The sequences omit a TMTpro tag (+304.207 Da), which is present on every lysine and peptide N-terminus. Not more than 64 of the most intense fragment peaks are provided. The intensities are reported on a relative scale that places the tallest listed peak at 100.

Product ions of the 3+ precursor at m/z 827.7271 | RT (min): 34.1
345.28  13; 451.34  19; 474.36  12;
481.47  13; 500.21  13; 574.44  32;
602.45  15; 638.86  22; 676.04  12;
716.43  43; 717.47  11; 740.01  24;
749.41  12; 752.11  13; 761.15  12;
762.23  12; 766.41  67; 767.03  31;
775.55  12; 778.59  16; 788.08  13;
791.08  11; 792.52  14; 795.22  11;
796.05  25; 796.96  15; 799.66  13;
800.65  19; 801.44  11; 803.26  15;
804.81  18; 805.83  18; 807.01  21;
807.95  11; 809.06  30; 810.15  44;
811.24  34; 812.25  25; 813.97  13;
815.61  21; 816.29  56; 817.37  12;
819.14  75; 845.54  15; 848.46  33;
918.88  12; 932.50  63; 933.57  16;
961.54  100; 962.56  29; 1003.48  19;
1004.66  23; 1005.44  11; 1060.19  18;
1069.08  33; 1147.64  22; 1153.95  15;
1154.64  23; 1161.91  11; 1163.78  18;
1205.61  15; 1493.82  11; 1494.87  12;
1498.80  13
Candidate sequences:
#1 EAEDVIWEDSASENQEGLR: 0.99
Mods: only the fixed ones
Calculated mass: 2480.1628 Da
Precursor error: -1.3 ppm
Matched intensity: 53%
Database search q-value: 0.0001
Neutral mass: 2480.159 Da
Order not shown by the fragments: E1-D4, D9-S10, G17-L18
Ion assignments: y3 = 345.28, y4 = 474.36, y5 = 602.45, y6 = 716.43, y7 = 845.54, y8 = 932.50, y9 = 1003.48, y11 = 1205.61, y13^2 = 761.15, b4 = 749.41, b5 = 848.46, b6 = 961.54, b7 = 1147.64, b7^2 = 574.44, b10^2 = 740.01, b11^2 = 775.55, b12^2 = 819.14, b15^2 = 1004.66, b16^2 = 1069.08, b18^2 = 1153.95, b11-H2O^2 = 766.41, b12-H2O^2 = 810.15, b16-H2O^2 = 1060.19, y6 iso1 = 717.47, b6 iso1 = 962.56

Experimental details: The sample derives from Homo sapiens. HEK293T cells were subjected to Torin1 treatment or withdrawal of single amino acids, and newly synthesized proteins were labelled with azidohomoalanine, enriched on streptavidin and quantified by TMTpro 16plex. The sample: strain: HEK293T; material: cultured cells; extract: AHA-labelled newly synthesized proteins, streptavidin enrichment. Peptides were generated by digestion with trypsin. Which instrument and fragmentation? Orbitrap Fusion Lumos and CID. Expect fragment mass errors of up to 0.5 m/z.